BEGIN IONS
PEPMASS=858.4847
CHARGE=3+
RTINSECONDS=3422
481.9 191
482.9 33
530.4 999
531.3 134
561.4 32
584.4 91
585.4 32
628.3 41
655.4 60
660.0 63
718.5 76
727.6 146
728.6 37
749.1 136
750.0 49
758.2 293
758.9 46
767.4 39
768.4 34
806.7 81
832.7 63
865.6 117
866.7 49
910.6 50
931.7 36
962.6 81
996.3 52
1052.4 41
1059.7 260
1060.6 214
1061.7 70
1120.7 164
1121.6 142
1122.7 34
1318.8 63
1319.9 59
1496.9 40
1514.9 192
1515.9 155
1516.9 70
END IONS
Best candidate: ARAPGTSAPTPLPTPVPPPLAPAQLR
Confidence: 0.90
Could also be: none found
Modifications: none | Elemental formula: C117H193N33O32 | Monoisotopic mass: 2572.4489 Da | Share of listed intensity explained: 84% | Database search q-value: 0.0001 | Organism: Homo sapiens | Neutral mass: 2572.432 Da | Order not shown by the fragments: A1-A8, P9-T10, P11-L12, P13-T14, P15-V16, P19-L20, P22-R26
Explained peaks: {"y9^2": 481.9, "y10^2": 530.4, "y5": 584.4, "y5 M+1": 585.4, "y6": 655.4, "b14^2": 660.0, "y14-H2O^2": 718.5, "y14^2": 727.6, "b16-H2O^2": 749.1, "b16^2": 758.2, "b17^2": 806.7, "y16^2": 832.7, "y8": 865.6, "y8 M+1": 866.7, "b10": 910.6, "y18^2": 931.7, "y9": 962.6, "y10": 1059.7, "y10 M+1": 1060.6, "b12": 1120.7, "b12 M+1": 1121.6, "b14": 1318.8, "b14 M+1": 1319.9, "b16-H2O": 1496.9, "b16": 1514.9, "b16 M+1": 1515.9}

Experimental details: Sample source (organism): Homo sapiens. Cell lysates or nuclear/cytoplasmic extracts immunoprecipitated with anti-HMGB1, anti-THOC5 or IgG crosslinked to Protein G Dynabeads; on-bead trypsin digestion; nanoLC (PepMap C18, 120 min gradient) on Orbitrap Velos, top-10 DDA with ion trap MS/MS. Conditions of this sample: strain: PC-3; material: cancer cells; treatment: anti-THOC5 immunoprecipitation. The digesting enzyme was trypsin. MS instrument: LTQ Orbitrap Velos | fragmentation: CID. Fragments were measured at unit resolution, so match them within 0.5 m/z.